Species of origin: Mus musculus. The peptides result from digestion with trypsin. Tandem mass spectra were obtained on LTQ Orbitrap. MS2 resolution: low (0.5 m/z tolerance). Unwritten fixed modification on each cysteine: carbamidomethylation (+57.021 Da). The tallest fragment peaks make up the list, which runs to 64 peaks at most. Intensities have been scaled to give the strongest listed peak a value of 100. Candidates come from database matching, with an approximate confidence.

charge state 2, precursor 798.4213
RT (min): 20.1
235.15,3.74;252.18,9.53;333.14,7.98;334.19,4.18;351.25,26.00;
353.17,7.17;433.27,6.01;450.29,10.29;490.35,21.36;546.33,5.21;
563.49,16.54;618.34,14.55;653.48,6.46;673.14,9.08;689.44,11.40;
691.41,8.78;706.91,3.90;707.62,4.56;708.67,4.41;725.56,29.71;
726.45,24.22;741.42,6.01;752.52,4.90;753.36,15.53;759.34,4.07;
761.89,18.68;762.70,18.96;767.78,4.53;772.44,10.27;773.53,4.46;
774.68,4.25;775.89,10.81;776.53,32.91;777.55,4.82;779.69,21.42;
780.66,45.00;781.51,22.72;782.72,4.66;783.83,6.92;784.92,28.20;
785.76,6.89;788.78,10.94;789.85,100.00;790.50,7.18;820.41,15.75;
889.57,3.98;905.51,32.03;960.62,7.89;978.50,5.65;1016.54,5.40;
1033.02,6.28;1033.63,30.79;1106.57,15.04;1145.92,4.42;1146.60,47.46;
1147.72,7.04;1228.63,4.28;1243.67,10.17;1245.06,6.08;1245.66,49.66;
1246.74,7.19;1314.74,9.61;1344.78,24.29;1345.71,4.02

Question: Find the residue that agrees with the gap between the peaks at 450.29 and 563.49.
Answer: Spacing 113.20 -> leucine or isoleucine (L/I), residue mass 113.08.

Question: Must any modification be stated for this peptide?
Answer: Reportable modification: yes; a heavy SILAC label on R14.

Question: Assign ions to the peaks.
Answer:
789.85: parent-H2O^2
1245.66: y11
1146.60: y10
776.53: y7
905.51: y8
1033.63: y9
351.25: b3
1344.78: y12
490.35: y4
563.49: b5
820.41: b7
1106.57: b10
618.34: y5
689.44: y6
450.29: b4
1243.67: b11
1314.74: b12
252.18: b2
673.14: y12^2
691.41: b6
333.14: b3-H2O
960.62: b9-H2O
1246.74: y11 13C
353.17: y3
1147.72: y10 13C
433.27: b4-NH3
741.42: y13^2
978.50: b9
1016.54: y9-NH3
546.33: b5-NH3
777.55: y7 13C
1228.63: y11-NH3
759.34: y7-NH3
1345.71: y12 13C
889.57: b8-H2O
235.15: b2-NH3

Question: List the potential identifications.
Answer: NHVVLQESAQHATR[+6.0201]
P(correct): 99%

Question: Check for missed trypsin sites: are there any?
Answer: No, none.

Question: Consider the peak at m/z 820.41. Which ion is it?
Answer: The peak at m/z 820.41 is b7: the first 7 residues (NHVVLQE), charge 1+.